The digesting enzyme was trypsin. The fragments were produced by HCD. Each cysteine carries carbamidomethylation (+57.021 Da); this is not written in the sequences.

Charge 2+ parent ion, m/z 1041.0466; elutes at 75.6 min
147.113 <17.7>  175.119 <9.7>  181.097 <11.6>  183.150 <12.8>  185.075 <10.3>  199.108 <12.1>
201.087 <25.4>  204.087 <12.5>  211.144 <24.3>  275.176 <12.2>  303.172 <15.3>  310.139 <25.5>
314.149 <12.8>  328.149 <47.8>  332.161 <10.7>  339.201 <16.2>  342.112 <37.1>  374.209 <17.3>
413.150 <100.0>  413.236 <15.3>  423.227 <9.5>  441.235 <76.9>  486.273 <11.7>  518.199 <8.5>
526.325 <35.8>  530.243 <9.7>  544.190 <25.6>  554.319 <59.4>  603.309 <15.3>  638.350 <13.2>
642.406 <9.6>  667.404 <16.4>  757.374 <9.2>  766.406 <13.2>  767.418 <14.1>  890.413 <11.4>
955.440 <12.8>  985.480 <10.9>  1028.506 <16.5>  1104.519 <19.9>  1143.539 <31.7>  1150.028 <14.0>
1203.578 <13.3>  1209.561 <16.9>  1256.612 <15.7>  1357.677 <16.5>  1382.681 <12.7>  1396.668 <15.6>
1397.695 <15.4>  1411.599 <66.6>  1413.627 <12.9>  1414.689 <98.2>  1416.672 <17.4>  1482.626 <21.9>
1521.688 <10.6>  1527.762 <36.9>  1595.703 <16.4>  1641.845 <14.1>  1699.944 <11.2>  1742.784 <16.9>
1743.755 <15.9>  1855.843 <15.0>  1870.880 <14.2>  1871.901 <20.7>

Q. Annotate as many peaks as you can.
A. y1 +K 147.11, y6 638.35, y7 +Q 766.41, y9 +FD 1028.51, y10 +D 1143.54, y11 +I 1256.61, y12 +T 1357.68, y13 +G 1414.69, y14 +I 1527.76, b2 +IP 211.14, b4 +TE 441.24, b5 +L 554.32, b6 +I 667.40, y13-H2O 1396.67, b4-H2O 423.23, a2 183.15, a5 526.33, int. PTE-H2O 310.14, int. PTE 328.15

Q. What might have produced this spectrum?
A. IPTELIGTIDFDQSGSFLK (confidence 99%)

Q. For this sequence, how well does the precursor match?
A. With a calculated m/z of 1041.0437, the error comes to +2.8 ppm.